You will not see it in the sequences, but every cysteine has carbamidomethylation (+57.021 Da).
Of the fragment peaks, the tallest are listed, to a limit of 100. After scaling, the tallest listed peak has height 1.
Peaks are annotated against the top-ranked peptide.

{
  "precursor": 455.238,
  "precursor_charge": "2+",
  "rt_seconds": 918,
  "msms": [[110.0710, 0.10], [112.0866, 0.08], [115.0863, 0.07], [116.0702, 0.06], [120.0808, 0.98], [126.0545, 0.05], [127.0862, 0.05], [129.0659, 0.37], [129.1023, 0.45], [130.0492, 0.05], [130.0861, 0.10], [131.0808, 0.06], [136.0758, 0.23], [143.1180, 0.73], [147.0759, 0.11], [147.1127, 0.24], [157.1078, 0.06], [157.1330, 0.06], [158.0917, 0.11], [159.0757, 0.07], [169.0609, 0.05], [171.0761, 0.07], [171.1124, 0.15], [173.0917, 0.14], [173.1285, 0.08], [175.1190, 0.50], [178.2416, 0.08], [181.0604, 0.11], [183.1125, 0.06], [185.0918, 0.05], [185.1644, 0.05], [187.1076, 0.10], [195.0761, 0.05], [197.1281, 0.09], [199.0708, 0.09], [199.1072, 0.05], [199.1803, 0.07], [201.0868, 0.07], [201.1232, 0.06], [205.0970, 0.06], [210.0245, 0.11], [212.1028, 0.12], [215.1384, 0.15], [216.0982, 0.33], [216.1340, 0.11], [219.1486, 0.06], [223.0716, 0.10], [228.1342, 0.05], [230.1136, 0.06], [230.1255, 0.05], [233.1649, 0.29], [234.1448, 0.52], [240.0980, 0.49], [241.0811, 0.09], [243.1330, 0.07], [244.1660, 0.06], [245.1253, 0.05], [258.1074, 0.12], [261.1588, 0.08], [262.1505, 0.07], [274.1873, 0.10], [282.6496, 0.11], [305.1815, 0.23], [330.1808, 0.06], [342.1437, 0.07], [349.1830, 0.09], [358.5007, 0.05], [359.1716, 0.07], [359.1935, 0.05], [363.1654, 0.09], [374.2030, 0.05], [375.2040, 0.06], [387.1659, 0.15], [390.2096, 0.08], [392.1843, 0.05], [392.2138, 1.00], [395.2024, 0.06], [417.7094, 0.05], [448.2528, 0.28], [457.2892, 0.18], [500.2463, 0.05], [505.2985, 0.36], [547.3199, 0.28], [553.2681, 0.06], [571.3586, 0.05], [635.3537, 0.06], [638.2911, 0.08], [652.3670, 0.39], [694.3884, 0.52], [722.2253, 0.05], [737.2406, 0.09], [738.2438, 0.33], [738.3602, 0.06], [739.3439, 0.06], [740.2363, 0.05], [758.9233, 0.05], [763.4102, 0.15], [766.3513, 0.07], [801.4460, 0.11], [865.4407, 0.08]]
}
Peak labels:
147.11  y1
234.14  y2
305.18  y3
392.21  y4
505.30  y5
652.37  y6
258.11  b2
129.10  y1-H2O
130.09  y1-NH3
216.13  y2-H2O
374.20  y4-H2O
240.10  b2-H2O
241.08  b2-NH3
387.17  b3-H2O
500.25  b4-H2O
230.11  a2
359.19  internal ISAS
120.08  imm. F
Putative peptide: EQFISASK (prob. 99%)
Mods: none | Elemental formula: C40H64N10O14 | Intensity explained: 37% | Backbone bonds with an ion: 6 of 7 | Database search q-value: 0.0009 | From protein: Serine protease 1 (PRSS1, P00760) | Species: Bos taurus | Observed mass: 908.461 Da | Cleavage: one end was not made by the enzyme

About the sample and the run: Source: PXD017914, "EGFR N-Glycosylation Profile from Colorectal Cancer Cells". Organism of origin: Homo sapiens. The sample was digested using trypsin. Instrument: Orbitrap Fusion, HCD.